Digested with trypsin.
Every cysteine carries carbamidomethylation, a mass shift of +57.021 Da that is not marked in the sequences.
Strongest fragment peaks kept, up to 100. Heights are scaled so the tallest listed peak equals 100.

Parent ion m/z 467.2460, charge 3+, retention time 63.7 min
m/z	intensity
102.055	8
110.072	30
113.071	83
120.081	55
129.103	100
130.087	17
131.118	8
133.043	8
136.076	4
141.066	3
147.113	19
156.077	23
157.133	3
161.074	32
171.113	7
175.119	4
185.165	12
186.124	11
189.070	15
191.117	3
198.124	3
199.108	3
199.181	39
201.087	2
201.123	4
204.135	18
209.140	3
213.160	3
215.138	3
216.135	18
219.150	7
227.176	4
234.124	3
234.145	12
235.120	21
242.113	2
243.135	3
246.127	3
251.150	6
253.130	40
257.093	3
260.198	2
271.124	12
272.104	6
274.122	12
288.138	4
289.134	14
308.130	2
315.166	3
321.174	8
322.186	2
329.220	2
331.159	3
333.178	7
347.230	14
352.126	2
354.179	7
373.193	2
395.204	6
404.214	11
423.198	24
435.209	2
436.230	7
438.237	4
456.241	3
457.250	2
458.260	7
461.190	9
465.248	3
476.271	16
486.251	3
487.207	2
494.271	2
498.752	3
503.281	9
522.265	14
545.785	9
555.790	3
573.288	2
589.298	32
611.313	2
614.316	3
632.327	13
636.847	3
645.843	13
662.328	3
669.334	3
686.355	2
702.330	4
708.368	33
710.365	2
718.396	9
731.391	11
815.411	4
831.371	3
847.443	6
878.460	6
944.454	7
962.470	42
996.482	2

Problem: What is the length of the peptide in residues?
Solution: 13 residues long.

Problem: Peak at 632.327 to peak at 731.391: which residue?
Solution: A gap of 99.064 fits valine (V), residue mass 99.068.

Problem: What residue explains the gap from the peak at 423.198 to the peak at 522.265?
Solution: Taking the difference yields 99.067, in agreement with valine (V), residue mass 99.068.

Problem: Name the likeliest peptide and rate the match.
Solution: PTSHVFVEVAEGK 99%

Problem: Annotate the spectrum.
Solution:
129.103	y1-H2O
120.081	F immonium
110.072	H immonium
423.198	b4
147.113	y1
204.135	y2
130.087	y1-NH3
522.265	b5
632.327	y6
404.214	y4
186.124	y2-H2O
731.391	y7
503.281	y5
102.055	E immonium
333.178	y3
171.113	a2
878.460	y8
395.204	a4
669.334	b6
199.108	b2
486.251	y5-NH3
315.166	y3-H2O
614.316	y6-H2O
243.135	y5-H2O^2
494.271	a5

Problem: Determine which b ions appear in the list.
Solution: b2, b4, b5 and b6.

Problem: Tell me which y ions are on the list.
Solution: y1, y2, y3, y4, y5, y6, y7 and y8.

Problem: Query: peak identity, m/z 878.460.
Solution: m/z 878.460 represents y8, namely the last 8 residues (FVEVAEGK), charge 1+.